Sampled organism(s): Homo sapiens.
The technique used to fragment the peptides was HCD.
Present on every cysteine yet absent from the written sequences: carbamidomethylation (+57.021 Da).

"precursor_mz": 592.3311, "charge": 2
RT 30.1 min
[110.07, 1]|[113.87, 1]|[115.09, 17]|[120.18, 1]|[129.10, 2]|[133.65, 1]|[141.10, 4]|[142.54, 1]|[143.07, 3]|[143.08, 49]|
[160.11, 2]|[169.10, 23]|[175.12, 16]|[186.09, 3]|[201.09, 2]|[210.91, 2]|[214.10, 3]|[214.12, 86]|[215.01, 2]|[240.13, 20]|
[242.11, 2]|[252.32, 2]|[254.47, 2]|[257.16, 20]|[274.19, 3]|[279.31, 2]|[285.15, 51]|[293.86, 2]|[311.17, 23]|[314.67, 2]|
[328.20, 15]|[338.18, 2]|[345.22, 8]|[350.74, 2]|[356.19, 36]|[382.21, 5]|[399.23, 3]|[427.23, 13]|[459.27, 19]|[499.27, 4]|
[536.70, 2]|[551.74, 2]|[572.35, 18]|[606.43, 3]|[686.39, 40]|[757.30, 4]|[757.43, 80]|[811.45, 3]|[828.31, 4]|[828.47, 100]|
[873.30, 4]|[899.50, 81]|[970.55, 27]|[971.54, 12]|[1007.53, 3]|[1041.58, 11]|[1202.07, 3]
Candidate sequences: {"AAAAAAANLNAVR": "99%"}
PTMs: none
Monoisotopic mass: 1182.6469 Da
Precursor mass error: +0.6 ppm
Explained intensity: 82%
Cleavages seen: 11 of 12
From protein: Mitotic-spindle organizing protein 1 (MZT1, Q08AG7)
Protein positions: 10-22
Neutral mass: 1182.648 Da
Order not fixed by the main ion series: none
Peak labels: 115.09 is a2; 143.08 is b2; 175.12 is y1; 186.09 is AN internal; 214.12 is b3; 257.16 is y2-NH3; 274.19 is y2; 285.15 is b4; 328.20 is y3-NH3; 338.18 is b5-H2O; 345.22 is y3; 356.19 is b5; 399.23 is a6; 427.23 is b6; 459.27 is y4; 572.35 is y5; 686.39 is y6; 757.43 is y7; 828.47 is y8; 899.50 is y9; 970.55 is y10; 1041.58 is y11